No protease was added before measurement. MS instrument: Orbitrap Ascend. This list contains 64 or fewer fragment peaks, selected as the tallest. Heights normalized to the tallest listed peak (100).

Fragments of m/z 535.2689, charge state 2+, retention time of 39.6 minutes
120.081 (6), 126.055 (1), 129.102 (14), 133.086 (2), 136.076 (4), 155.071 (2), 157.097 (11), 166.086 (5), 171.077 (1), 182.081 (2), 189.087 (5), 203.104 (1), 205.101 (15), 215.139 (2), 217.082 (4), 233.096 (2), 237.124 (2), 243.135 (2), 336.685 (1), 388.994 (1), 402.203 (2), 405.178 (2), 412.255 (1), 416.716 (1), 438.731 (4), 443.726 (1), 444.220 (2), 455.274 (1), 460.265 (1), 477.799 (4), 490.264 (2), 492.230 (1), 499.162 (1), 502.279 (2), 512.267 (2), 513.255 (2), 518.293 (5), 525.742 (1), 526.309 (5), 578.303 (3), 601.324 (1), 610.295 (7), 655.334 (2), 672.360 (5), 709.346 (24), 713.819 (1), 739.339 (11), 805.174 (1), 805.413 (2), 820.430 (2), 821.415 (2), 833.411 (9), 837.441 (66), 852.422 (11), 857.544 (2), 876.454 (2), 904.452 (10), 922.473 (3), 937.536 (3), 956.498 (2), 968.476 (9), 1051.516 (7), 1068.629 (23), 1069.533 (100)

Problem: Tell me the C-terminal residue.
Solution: Phenylalanine, F.

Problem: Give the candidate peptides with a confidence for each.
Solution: TMKMRGQAF
Confidence: 99%
Runners-up: none close

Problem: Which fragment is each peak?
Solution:
120.081 immonium F
166.086 y1
205.101 a2
233.096 b2
237.124 y2
405.178 y4-NH3
443.726 b8-H2O 2+
444.220 b8-NH3 2+
492.230 b4
578.303 y5
709.346 y6
805.413 a7
833.411 b7
837.441 y7
876.454 a8
904.452 b8
968.476 y8
1069.533 prec

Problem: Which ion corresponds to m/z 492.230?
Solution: At m/z 492.230 the ion is b4, which denotes the first 4 residues (TMKM), charge 1+.

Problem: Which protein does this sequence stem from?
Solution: U2 small nuclear ribonucleoprotein B'' (SNRPB2, P08579), residues 45 to 53.

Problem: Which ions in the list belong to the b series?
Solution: b2, b4, b7 and b8.

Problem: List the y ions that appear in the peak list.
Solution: y1, y2, y5, y6, y7 and y8.